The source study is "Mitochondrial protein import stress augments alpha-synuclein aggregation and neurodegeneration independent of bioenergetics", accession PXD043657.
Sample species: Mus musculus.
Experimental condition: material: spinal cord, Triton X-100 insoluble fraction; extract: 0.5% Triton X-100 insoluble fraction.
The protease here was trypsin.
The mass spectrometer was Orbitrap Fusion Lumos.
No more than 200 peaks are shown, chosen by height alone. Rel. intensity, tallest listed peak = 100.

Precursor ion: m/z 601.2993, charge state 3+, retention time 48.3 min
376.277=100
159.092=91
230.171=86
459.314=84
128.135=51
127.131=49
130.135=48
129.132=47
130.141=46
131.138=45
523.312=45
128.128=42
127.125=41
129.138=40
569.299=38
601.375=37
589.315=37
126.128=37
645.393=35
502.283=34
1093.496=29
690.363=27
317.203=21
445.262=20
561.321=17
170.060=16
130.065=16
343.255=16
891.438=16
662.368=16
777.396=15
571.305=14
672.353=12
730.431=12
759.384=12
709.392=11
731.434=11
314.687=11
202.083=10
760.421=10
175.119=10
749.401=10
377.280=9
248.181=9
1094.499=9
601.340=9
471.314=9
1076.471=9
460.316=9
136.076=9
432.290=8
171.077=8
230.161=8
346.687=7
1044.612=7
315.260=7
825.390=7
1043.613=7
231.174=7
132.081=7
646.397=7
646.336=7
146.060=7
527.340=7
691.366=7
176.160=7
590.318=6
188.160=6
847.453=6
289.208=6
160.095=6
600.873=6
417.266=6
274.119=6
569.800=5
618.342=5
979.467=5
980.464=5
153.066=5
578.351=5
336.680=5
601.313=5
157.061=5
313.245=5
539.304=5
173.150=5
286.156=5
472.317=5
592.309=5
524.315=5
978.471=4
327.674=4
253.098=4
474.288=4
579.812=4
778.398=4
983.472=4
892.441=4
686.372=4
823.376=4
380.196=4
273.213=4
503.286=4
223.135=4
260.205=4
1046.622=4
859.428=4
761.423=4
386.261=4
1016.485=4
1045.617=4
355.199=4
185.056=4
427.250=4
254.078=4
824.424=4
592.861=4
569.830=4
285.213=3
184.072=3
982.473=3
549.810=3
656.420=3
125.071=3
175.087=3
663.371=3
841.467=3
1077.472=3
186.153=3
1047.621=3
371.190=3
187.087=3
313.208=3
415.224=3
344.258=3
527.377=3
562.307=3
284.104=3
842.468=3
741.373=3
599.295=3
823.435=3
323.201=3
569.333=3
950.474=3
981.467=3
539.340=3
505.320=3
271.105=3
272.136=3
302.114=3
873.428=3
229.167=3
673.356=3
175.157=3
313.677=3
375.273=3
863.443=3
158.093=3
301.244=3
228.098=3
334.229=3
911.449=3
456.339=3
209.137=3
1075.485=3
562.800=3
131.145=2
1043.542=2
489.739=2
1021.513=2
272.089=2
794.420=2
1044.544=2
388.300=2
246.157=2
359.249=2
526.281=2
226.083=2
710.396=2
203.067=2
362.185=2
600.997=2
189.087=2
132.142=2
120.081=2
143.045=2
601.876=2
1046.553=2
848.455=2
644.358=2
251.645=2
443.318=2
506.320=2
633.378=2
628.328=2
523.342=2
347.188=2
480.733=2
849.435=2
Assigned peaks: 126.128: tag reporter | 127.125: tag reporter | 127.131: tag reporter | 128.128: tag reporter | 128.135: tag reporter | 129.132: tag reporter | 129.138: tag reporter | 130.135: tag reporter | 130.141: tag reporter | 131.138: tag reporter | 131.145: tag reporter | 132.142: tag reporter 13C | 159.092: immonium W | 160.095: immonium W 13C | 171.077: internal ST-H2O | 184.072: internal SN-H2O | 185.056: internal SD-H2O | 189.087: internal ST | 202.083: internal SN | 203.067: internal SD | 230.171: intact tag | 231.174: intact tag 13C | 274.119: internal DW-CO | 289.208: a1 | 302.114: internal DW | 317.203: b1 | 323.201: y3-CH4SO++ | 346.687: y3-NH3++ | 347.188: y3-NH3++ 13C | 355.199: y3++ | 359.249: y1-NH3 | 376.277: y1 | 377.280: y1 13C | 417.266: a2 | 427.250: b2-H2O | 445.262: b2 | 459.314: y2-CH4SO | 460.316: y2-CH4SO 13C | 474.288: a3 | 502.283: b3 | 503.286: b3 13C | 523.312: y2 | 524.315: y2 13C | 561.321: a4 | 571.305: b4-H2O | 589.315: b4 | 590.318: b4 13C | 645.393: y3-CH4SO | 646.397: y3-CH4SO 13C | 662.368: a5 | 663.371: a5 13C | 672.353: b5-H2O | 673.356: b5-H2O 13C | 690.363: b5 | 691.366: b5 13C | 709.392: y3 | 710.396: y3 13C | 749.401: a6 | 759.384: b6-H2O | 760.421: y4-CH4SO | 761.423: y4-CH4SO 13C | 777.396: b6 | 778.398: b6 13C | 824.424: y4 | 847.453: y5-CH4SO | 848.455: y5-CH4SO 13C | 863.443: a7 | 873.428: b7-H2O | 891.438: b7 | 892.441: b7 13C | 911.449: y5 | 950.474: a8 | 978.471: b8 | 979.467: b8 13C | 980.464: b8 13C2 | 981.467: b8 13C3 | 1075.485: b9-H2O | 1076.471: b9-NH3 | 1077.472: b9-NH3 13C | 1093.496: b9 | 1094.499: b9 13C
Peptide call: (tmt)-SQGSTSNSDWM(ox)K(tmt) [99%]
Theoretical neutral mass: 1800.8718 Da
Matched intensity: 70%
Bonds covered: 11 of 11
Protein match: Microtubule-associated protein 1B (Map1b, P14873)
Location: 336-347